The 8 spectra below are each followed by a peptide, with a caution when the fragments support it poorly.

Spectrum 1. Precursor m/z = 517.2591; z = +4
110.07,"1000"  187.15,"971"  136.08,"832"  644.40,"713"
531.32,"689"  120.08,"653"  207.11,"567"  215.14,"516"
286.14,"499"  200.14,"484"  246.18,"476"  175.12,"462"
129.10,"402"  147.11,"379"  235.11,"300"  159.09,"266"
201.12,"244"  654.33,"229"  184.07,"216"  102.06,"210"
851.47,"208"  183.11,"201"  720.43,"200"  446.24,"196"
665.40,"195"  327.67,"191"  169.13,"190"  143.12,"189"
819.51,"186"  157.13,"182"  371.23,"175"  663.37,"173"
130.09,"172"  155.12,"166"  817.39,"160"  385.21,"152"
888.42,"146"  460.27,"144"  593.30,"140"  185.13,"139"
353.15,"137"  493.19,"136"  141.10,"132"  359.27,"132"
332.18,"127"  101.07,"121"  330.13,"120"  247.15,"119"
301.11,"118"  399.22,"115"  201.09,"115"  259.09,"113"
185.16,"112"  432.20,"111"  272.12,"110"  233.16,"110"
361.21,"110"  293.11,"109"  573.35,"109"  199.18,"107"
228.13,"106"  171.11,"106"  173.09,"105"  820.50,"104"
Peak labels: 175.12 [y1 +R], 446.24 [y4 +AAE], 654.33 [y6 +HA], 327.67 [y6^2], 817.39 [y7 +Y], 888.42 [y8 +A], 228.13 [b2 +NL], 200.14 [a2], 272.12 [int. EAA], 385.21 [int. LEAA], 102.06 [immonium E], 110.07 [immonium H], 136.08 [immonium Y]
Ranked matches:
  NLEAALHDAELAYHAAAER picked at isotope +1 | probable
Modified residues: none | Organism: Neurospora crassa | Observed mass: 2065.007 Da (M+1 peak)

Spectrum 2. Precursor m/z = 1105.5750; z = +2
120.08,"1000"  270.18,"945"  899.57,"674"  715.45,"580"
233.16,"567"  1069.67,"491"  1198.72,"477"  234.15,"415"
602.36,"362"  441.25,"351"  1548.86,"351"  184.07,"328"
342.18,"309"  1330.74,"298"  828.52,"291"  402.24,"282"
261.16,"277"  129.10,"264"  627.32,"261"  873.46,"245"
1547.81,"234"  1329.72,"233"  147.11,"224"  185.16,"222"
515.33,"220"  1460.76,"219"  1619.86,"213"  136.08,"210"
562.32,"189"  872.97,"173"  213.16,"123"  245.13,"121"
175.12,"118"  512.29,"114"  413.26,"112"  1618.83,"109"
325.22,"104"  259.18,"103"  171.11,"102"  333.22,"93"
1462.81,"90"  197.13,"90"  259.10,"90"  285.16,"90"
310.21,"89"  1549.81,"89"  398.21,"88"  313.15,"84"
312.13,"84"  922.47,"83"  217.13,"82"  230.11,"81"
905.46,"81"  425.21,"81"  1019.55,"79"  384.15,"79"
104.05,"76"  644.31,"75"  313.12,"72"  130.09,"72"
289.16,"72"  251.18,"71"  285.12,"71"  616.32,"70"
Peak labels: 175.12 [y1 +R], 289.16 [y2 +N], 402.24 [y3 +L], 515.33 [y4 +L], 602.36 [y5 +S], 715.45 [y6 +L], 828.52 [y7 +I], 899.57 [y8 +A], 1069.67 [y10 +GI], 1198.72 [y11 +E], 1547.81 [y14 +SMM], 261.16 [b2 +FL], 644.31 [b7-18], 233.16 [a2], 171.11 [int. LG], 230.11 [int. SAA], 104.05 [immonium M], 120.08 [immonium F]
Ranked matches:
  FLGN(deam)SAASMMEGIAILSLLNR picked at isotope +1 | favoured
  FLGNSAASMMEGIAILSLLNR picked at isotope +2 | outside chance
Organism: Neurospora crassa | Observed mass: 2209.135 Da (M+1 peak)

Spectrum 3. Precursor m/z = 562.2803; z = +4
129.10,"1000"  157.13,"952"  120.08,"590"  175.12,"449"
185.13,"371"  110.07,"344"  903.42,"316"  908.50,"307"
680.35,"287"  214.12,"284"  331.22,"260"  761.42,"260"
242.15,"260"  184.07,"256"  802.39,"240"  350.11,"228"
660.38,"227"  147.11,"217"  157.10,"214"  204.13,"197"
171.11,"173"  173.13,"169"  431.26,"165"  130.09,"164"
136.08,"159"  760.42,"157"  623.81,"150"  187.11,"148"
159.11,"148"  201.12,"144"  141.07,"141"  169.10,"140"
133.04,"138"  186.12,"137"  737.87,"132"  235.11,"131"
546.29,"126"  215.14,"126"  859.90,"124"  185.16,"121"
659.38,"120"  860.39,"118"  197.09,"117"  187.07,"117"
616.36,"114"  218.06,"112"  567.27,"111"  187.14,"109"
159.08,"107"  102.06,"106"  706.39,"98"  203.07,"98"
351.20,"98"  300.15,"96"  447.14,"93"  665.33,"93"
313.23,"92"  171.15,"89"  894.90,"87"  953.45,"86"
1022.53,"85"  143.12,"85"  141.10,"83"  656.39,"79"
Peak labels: 175.12 [y1 +R], 331.22 [y2 +R], 567.27 [y8^2], 623.81 [y9^2 +L], 680.35 [y10^2 +I], 737.87 [y11^2 +D], 802.39 [y12^2 +E], 859.90 [y13^2 +D], 903.42 [y14^2 +S], 185.13 [b2 +AL], 242.15 [b3 +G], 894.90 [y14-17^2], 157.13 [a2], 447.14 [int. SDED], 102.06 [immonium E], 110.07 [immonium H], 133.04 [immonium C(cam)], 136.08 [immonium Y]
Ranked matches:
  ALGVVSDEDILNHIC(cam)YDRR picked at isotope +1 | secure
Modified residues: carbamidomethylation on C15 | Organism: Neurospora crassa | Observed mass: 2245.092 Da (M+1 peak)

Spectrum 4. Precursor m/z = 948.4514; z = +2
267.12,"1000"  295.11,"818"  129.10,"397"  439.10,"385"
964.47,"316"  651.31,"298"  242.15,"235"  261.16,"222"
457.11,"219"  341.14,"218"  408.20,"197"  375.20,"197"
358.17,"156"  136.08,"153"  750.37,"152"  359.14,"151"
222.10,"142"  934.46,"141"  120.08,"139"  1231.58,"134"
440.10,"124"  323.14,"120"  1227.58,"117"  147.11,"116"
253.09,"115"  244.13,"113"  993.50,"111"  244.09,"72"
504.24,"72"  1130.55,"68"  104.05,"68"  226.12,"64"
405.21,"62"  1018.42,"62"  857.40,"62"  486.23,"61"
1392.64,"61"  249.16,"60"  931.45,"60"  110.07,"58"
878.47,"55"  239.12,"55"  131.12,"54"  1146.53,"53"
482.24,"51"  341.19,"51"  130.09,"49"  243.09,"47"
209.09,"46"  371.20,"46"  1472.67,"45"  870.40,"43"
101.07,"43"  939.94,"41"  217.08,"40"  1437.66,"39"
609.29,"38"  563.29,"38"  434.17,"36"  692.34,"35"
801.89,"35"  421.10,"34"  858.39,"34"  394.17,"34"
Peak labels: 147.11 [y1 +K], 261.16 [y2 +N], 375.20 [y3 +N], 504.24 [y4 +E], 651.31 [y5 +F], 750.37 [y6 +V], 878.47 [y7 +K], 993.50 [y8 +D], 1130.55 [y9 +H], 295.11 [b2 +MY], 408.20 [b3 +L], 1018.42 [b8], 1146.53 [b9 +K], 1392.64 [b11 +VF], 129.10 [y1-18], 130.09 [y1-17], 244.13 [y2-17], 358.17 [y3-17], 486.23 [y4-18], 1227.58 [b10-18], 267.12 [a2], 939.94 [prec-17^2], 239.12 [int. TH], 242.15 [int. LQ], 244.09 [int. EN], 253.09 [int. HD], 371.20 [int. LQE], 405.21 [int. YLQ], 482.24 [int. THDK], 101.07 [immonium Q], 104.05 [immonium M], 110.07 [immonium H], 120.08 [immonium F], 136.08 [immonium Y]
Ranked matches:
  MYLQETHDKVFENNK | secure
Modified residues: none | Organism: Neurospora crassa | Observed mass: 1894.888 Da

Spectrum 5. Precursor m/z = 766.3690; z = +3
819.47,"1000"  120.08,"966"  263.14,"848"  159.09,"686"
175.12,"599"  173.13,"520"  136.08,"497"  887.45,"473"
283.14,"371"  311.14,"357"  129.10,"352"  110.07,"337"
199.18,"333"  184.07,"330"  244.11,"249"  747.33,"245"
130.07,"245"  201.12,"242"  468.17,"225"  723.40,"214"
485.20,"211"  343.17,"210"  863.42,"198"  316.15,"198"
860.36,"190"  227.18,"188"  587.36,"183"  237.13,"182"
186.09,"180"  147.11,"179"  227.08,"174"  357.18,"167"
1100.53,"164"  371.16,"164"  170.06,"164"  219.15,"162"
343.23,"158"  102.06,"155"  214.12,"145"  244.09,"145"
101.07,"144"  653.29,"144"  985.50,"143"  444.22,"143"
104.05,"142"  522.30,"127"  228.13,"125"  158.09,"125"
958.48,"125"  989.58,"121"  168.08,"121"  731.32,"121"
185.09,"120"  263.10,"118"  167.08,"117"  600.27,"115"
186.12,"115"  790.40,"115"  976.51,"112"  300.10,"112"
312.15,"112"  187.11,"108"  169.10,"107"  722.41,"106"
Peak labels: 175.12 [y1 +R], 522.30 [y4 +LAY], 722.41 [y6 +SI], 819.47 [y7 +P], 989.58 [y9 +AV], 237.13 [b2 +VH], 600.27 [b5 +YAE], 731.32 [b6 +M], 860.36 [b7 +E], 158.09 [y1-17], 357.18 [int. N(deam)AAV], 102.06 [immonium E], 104.05 [immonium M], 110.07 [immonium H], 120.08 [immonium F], 136.08 [immonium Y]
Ranked matches:
  VHYAEMEFDN(deam)AAVPSILAYR | favoured
  VHYAEMEFDNAAVPSILAYR picked at isotope +1 | outside chance
Organism: Neurospora crassa | Observed mass: 2296.085 Da

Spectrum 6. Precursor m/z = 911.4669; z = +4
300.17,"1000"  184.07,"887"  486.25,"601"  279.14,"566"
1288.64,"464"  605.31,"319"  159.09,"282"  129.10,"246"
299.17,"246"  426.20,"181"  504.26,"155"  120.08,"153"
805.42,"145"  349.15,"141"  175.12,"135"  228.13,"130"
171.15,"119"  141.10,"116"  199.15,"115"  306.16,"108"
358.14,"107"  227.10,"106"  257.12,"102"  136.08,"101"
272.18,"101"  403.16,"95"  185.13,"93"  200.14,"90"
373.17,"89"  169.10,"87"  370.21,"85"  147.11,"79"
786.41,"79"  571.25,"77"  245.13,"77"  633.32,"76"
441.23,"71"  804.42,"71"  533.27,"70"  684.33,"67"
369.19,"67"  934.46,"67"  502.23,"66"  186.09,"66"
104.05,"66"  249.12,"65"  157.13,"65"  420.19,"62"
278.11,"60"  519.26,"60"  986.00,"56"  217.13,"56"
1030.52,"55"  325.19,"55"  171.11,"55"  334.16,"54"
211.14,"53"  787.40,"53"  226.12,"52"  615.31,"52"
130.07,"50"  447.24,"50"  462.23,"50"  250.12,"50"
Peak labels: 175.12 [y1 +R], 605.31 [y5], 805.42 [y7 +SL], 934.46 [y8 +E], 1288.64 [y11 +PAW], 986.00 [y18^2], 185.13 [b2 +IA], 299.17 [b3 +N], 462.23 [b4 +Y], 533.27 [b5 +A], 804.42 [b8 +VAT], 1030.52 [b10 +PE], 615.31 [b6-17], 786.41 [b8-18], 787.40 [b8-17], 157.13 [a2], 257.12 [int. NAA], 349.15 [int. ANY], 358.14 [int. PEM], 370.21 [int. AINA], 403.16 [int. WES], 420.19 [int. ANYA], 571.25 [int. PAWES], 684.33 [int. PAWESL], 104.05 [immonium M], 120.08 [immonium F], 136.08 [immonium Y], 159.09 [immonium W]
Ranked matches:
  IANYAVATPEMVN(deam)LAINAALNAKPAWESLPFADR | uncertain
  IANYAVATPEMVNLAINAALNAKPAWESLPFADR picked at isotope +1 | outside chance
  IANYAVATPEMVNLAIN(deam)AALNAKPAWESLPFADR | outside chance
  IANYAVATPEMVNLAINAALN(deam)AKPAWESLPFADR | outside chance
Organism: Neurospora crassa | Observed mass: 3641.838 Da

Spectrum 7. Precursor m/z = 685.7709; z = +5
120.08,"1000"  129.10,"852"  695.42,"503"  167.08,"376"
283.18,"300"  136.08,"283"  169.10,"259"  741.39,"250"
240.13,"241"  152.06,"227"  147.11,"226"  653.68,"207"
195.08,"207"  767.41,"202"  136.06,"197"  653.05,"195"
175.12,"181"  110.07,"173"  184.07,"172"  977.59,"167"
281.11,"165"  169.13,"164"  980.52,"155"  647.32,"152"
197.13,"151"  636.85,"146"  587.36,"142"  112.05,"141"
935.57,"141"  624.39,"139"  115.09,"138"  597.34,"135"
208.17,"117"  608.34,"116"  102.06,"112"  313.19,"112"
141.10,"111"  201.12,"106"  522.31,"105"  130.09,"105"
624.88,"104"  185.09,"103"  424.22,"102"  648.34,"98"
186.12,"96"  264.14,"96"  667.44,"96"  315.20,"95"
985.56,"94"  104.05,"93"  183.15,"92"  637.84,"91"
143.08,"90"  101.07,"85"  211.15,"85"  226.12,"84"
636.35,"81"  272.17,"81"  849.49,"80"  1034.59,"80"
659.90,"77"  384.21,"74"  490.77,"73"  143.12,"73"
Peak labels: 147.11 [y1 +K], 315.20 [y3 +PA], 597.34 [y6 +PAN], 935.57 [y9 +PLK], 624.39 [y12^2 +PSK], 659.90 [y13^2 +A], 695.42 [y14^2 +A], 985.56 [y19^2], 143.08 [b2 +AA], 240.13 [b3 +P], 767.41 [b8], 129.10 [y1-18], 130.09 [y1-17], 201.12 [y2-17], 115.09 [a2], 313.19 [int. PSK], 424.22 [int. PPSAA], 101.07 [immonium Q], 120.08 [immonium F]
Ranked matches:
  AAPVFPPSAALAPS(ph)PPQQNLAAPSKPLKPANPAK picked at isotope +1 | favoured
  AAPVFPPS(ph)AALAPSPPQQNLAAPSKPLKPANPAK picked at isotope +1 | outside chance
Organism: Neurospora crassa | Observed mass: 3423.818 Da (M+1 peak)

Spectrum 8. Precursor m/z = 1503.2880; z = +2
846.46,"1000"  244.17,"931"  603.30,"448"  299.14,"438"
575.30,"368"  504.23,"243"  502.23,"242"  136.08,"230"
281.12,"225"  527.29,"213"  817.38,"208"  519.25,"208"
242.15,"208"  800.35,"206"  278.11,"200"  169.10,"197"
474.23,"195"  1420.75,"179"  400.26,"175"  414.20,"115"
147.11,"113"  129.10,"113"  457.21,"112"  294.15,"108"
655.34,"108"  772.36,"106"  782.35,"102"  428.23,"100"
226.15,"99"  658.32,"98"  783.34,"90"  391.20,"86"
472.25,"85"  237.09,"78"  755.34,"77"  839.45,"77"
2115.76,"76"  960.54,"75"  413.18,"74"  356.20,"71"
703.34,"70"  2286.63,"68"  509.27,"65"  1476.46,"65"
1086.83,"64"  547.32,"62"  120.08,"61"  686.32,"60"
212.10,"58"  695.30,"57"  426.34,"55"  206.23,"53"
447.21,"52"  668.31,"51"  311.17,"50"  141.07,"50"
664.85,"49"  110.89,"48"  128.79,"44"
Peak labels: 147.11 [y1 +K], 244.17 [y2 +P], 400.26 [y4 +GV], 547.32 [y5 +F], 846.46 [y8 +PAM], 242.15 [b3 +AGL], 519.25 [b5 +YN], 703.34 [b7 +PS], 817.38 [b8 +N], 129.10 [y1-18], 226.15 [y2-18], 502.23 [b5-17], 686.32 [b7-17], 800.35 [b8-17], 169.10 [int. PA], 212.10 [int. NP], 278.11 [int. YN], 281.12 [int. NPS-18], 299.14 [int. NPS], 391.20 [int. LYN], 413.18 [int. NPSN], 414.20 [int. PSTGA], 447.21 [int. PAMF], 504.23 [int. PAMFG], 527.29 [int. PSTGAI], 603.30 [int. PAMFGV], 120.08 [immonium F], 136.08 [immonium Y]
Ranked matches:
  AGLYNPSNPSTGAIQIAFATALPAMFGVPK picked at isotope +1 | probable
Modified residues: none | Organism: Neurospora crassa | Observed mass: 3004.561 Da (M+1 peak)

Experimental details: Taxonomy: Neurospora crassa. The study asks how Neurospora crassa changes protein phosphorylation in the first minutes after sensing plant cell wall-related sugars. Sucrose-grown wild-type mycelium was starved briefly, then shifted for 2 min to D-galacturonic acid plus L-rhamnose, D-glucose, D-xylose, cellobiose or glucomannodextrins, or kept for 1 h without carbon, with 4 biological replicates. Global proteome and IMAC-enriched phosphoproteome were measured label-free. The protease used was trypsin. MS/MS acquired on Q Exactive.